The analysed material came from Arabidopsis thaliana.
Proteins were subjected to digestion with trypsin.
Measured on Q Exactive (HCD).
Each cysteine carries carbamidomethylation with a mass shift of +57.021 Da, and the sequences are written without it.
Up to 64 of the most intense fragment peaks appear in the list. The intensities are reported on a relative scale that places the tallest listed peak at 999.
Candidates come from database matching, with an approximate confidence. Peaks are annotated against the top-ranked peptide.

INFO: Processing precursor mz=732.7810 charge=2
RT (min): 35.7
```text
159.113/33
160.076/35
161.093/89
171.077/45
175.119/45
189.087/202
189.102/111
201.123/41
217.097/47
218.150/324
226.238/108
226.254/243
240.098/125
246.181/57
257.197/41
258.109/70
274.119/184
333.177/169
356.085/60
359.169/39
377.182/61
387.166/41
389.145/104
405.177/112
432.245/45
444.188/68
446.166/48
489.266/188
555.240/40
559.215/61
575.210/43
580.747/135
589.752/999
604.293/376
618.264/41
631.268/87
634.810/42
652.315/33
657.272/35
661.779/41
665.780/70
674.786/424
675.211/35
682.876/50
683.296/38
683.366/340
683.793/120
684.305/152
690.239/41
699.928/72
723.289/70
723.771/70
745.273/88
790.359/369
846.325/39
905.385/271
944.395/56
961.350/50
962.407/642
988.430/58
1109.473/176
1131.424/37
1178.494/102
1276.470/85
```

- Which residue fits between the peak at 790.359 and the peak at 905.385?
  They sit 115.026 apart, and that matches aspartate (D) (residue mass 115.027).

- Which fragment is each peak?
  589.75 [y12-H3PO4++]; 962.41 [y10]; 604.29 [y6]; 790.36 [y8]; 218.15 [y2]; 905.39 [y9]; 189.09 [b2]; 489.27 [y5]; 1109.47 [y11]; 333.18 [y3]; 683.79 [p-H3PO4++]; 405.18 [b4-H3PO4]; 1178.49 [y12-H3PO4]; 161.09 [a2]; 1276.47 [y12]; 723.77 [p-H2O++]; 258.11 [b3-H3PO4]; 444.19 [y9-H2O++]; 356.09 [b3]; 944.40 [y10-H2O]; 171.08 [b2-H2O]; 432.25 [y4]; 387.17 [y8-NH3++]; 201.12 [y2-NH3]; 555.24 [y11++]

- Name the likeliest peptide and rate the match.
  STS[Phospho]FGDGEDGVDAK 99%